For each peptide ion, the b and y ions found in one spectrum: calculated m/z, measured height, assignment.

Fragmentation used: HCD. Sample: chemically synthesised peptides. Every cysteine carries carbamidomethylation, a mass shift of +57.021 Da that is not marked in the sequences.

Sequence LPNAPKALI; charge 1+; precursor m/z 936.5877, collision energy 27
211.144=3 [b2] 325.187=7 [b3] 396.224=24 [b4] 444.318=3 [y4]
493.277=4 [b5] 541.371=100 [y5] 612.408=24 [y6] 621.372=26 [b6]
692.409=58 [b7] 726.451=14 [y7] 805.493=87 [b8] 823.504=28 [y8]

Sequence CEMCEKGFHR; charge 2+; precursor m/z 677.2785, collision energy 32
175.119=70 [y1] 290.081=100 [b2] 312.178=27 [y2] 421.121=42 [b3]
459.246=14 [y3] 467.222=22 [y7++] 516.268=84 [y4] 532.742=71 [y8++]
597.263=8 [y9++] 644.363=53 [y5] 710.194=8 [b5] 773.405=38 [y6]
895.311=8 [b7] 933.436=77 [y7] 1042.379=7 [b8] 1064.476=74 [y8]
1179.438=12 [b9]

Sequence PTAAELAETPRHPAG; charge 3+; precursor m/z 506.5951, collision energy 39
147.076=5 [y2] 199.108=40 [b2] 244.129=100 [y3] 270.145=23 [b3]
317.675=4 [y6++] 341.182=18 [b4] 368.198=4 [y7++] 381.188=12 [y4]
432.720=3 [y8++] 468.238=8 [y9++] 470.225=29 [b5] 524.780=4 [y10++]
537.289=7 [y5] 569.299=6 [b11++] 583.309=12 [b6] 589.302=3 [y11++]
624.820=3 [y12++] 634.342=82 [y6] 637.828=4 [b12++] 654.346=5 [b7]
660.339=3 [y13++] 735.390=44 [y7] 783.388=1 [b8] 864.432=46 [y8]
884.436=1 [b9] 935.469=69 [y9] 1048.553=31 [y10] 1137.590=2 [b11]
1177.596=14 [y11] 1248.633=6 [y12]

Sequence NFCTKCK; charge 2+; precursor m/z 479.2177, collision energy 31
147.113=11 [y1] 262.119=18 [b2] 307.143=34 [y2] 348.662=17 [y5++]
422.196=58 [y6++] 435.238=12 [y3] 523.197=1 [b4] 536.286=27 [y4]
696.317=100 [y5] 811.323=3 [b6] 843.385=17 [y6]

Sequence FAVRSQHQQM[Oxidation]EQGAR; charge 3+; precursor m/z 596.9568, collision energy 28
175.119=15 [y1] 303.178=15 [y3] 413.720=40 [b7++] 431.236=25 [y4]
477.749=100 [b8++] 482.219=15 [y8++] 541.778=50 [b9++] 550.749=25 [y9++]
560.279=30 [y5] 615.296=25 [b10++] 658.294=20 [y11++] 679.817=30 [b11++]
689.373=40 [b6] 707.314=45 [y6] 736.345=10 [y12++] 772.357=25 [b13++]
785.879=30 [y13++] 807.876=20 [b14++] 821.397=15 [y14++] 826.432=70 [b7]
835.373=45 [y7] 954.490=15 [b8] 963.431=10 [y8]

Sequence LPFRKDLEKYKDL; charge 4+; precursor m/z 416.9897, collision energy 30
132.102=7 [y1] 247.129=5 [y2] 333.695=2 [y5++] 375.224=4 [y3]
379.221=5 [b6++] 398.216=2 [y6++] 436.582=2 [y10+++] 454.758=6 [y7++]
485.605=10 [y11+++] 511.952=12 [b12+++] 517.956=100 [y12+++] 538.287=5 [y4]
654.370=4 [y10++] 666.382=5 [y5] 727.904=6 [y11++] 757.436=1 [b6]
795.425=2 [y6] 908.509=1 [y7]

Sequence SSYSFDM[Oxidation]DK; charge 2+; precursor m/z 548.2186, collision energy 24
147.113=2 [y1] 175.071=35 [b2] 262.140=3 [y2] 338.135=7 [b3]
409.175=5 [y3] 425.167=8 [b4] 461.187=59 [y7++] 504.703=5 [y8++]
524.202=19 [y4] 671.271=43 [y5] 758.303=100 [y6] 921.366=59 [y7]
1008.398=4 [y8]

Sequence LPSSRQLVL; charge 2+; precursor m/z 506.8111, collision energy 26
132.102=15 [y1] 211.144=8 [b2] 231.170=9 [y2] 298.176=1 [b3]
335.188=10 [b6++] 391.730=23 [b7++] 441.264=45 [b8++] 450.269=100 [y8++]
541.309=1 [b5] 669.368=6 [b6] 715.446=3 [y6] 782.452=15 [b7]
802.478=24 [y7] 881.520=8 [b8] 899.531=16 [y8]

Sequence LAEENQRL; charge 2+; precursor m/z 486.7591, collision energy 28
132.102=4 [y1] 185.128=38 [b2] 288.203=5 [y2] 314.171=6 [b3]
394.698=3 [y6++] 416.262=6 [y3] 443.214=3 [b4] 530.305=25 [y4]
659.347=42 [y5] 788.390=100 [y6] 841.416=4 [b7] 859.427=61 [y7]

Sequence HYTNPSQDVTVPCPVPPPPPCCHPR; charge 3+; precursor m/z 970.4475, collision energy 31
175.119=4 [y1] 272.172=5 [y2] 301.130=6 [b2] 413.676=8 [y6++]
462.202=37 [y7++] 510.729=57 [y8++] 516.220=9 [b4] 559.255=52 [y9++]
572.257=3 [b10++] 607.781=62 [y10++] 826.345=10 [y6] 828.363=8 [b7]
834.384=3 [y14++] 848.393=2 [b15++] 923.397=15 [y7] 943.390=13 [b8]
1020.450=38 [y8] 1042.459=12 [b9] 1117.503=24 [y9] 1143.506=10 [b10]
1197.561=6 [y21++] 1214.556=100 [y10] 1242.575=43 [b11] 1254.583=3 [y22++]
1410.677=7 [y12] 1499.658=5 [b13] 1667.760=5 [y14] 1695.780=9 [b15]